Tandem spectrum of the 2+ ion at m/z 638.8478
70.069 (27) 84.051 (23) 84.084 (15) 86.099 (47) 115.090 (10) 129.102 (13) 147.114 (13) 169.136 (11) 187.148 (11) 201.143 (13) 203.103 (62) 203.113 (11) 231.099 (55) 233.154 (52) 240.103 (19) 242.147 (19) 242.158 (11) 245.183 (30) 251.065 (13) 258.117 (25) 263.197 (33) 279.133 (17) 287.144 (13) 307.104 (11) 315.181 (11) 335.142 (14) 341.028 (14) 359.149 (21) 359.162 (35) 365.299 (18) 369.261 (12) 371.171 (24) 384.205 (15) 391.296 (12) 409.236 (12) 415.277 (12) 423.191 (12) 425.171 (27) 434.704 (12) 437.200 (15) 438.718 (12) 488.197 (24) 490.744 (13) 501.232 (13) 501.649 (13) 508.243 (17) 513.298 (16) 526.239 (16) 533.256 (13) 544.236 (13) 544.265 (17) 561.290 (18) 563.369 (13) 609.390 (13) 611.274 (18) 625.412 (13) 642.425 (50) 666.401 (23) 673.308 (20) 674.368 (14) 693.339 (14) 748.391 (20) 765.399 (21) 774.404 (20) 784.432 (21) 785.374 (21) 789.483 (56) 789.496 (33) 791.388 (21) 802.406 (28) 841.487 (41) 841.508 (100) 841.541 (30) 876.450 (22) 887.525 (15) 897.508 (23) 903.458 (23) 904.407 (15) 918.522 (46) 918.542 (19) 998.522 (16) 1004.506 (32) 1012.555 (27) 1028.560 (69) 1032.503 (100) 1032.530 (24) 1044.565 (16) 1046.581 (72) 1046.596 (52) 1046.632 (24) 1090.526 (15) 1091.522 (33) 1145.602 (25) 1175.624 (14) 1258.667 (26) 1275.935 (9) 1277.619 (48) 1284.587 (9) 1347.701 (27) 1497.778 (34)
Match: TEQEFRIQLL
How sure: 99%
Also possible: none
Chemical formula: C57H93N15O18
Monoisotopic mass: 1275.6823 Da
Mass error: -1.0 ppm
Share of listed intensity explained: 25%
Cleavages seen: 7 of 9
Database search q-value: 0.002
Protein: Eukaryotic translation initiation factor 3 subunit L (EIF3L, Q9Y262)
Observed mass: 1275.681 Da
Residues the ladder does not order: R6-Q8
Fragment annotation:
m/z 245.183: y2 +LL
m/z 642.425: y5 +RIQ
m/z 789.496: y6 +F
m/z 918.542: y7 +E
m/z 1046.596: y8 +Q
m/z 1175.624: y9 +E
m/z 231.099: b2 +TE
m/z 359.162: b3 +Q
m/z 488.197: b4 +E
m/z 1032.503: b8
m/z 1145.602: b9 +L
m/z 625.412: y5-NH3
m/z 508.243: b8-NH3 2+
m/z 203.103: a2
m/z 1004.506: a8
m/z 86.099: imm L/I

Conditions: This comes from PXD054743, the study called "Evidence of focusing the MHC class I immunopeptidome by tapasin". The biological material was derived from Homo sapiens. Recorded for this sample: strain: LCL 721.220; material: B-lymphoblast cell line; genotype: HLA-B*44:05 with tapasin; extract: MHC class I immunoaffinity purified peptides, acid eluted; fraction: 1. Proteolytic digestion was not part of the sample preparation. Instrument = TripleTOF 5600.